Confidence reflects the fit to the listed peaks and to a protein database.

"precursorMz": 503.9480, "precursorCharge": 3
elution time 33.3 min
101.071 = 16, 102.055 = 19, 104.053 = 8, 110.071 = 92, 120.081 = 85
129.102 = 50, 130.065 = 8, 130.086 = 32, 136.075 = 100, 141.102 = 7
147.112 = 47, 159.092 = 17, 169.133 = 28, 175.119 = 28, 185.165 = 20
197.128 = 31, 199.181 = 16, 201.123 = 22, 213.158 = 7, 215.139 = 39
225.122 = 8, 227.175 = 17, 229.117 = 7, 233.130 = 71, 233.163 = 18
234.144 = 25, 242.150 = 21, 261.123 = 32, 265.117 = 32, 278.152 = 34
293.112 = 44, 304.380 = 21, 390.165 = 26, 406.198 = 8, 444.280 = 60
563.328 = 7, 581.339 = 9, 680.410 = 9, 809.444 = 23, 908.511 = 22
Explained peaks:
147.112 y1
234.144 y2
444.280 y4
581.339 y5
680.410 y6
809.444 y7
908.511 y8
197.128 b2
129.102 y1-18
130.086 y1-17
563.328 y5-18
169.133 a2
185.165 internal IV-28
201.123 internal LS
213.158 internal IV
229.117 internal VE
233.130 internal PY-28
261.123 internal PY
265.117 internal YE-28
293.112 internal YE
390.165 internal PYE
406.198 internal YEI
102.055 imm. E
110.071 imm. H
136.075 imm. Y
Suggested sequence: VPYEIVEVHPLSK (secure)
Calculated monoisotopic mass: 1508.8239 Da | Mass error: -1.1 ppm | Bond coverage: 8 of 12

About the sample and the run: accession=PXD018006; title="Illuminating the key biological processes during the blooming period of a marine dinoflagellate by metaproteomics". The origin of the sample is Prorocentrum donghaiense. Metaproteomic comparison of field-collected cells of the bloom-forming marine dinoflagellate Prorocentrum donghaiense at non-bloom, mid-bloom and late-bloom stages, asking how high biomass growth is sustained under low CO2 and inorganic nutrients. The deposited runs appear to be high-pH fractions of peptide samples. Experimental condition: material: cells (field phytoplankton); setting: coastal sea, dinoflagellate bloom area; extract: tryptic peptides, high-pH reversed-phase fraction. Proteolytic enzyme: trypsin. Tandem mass spectra were obtained on Q Exactive HF by means of HCD fragmentation.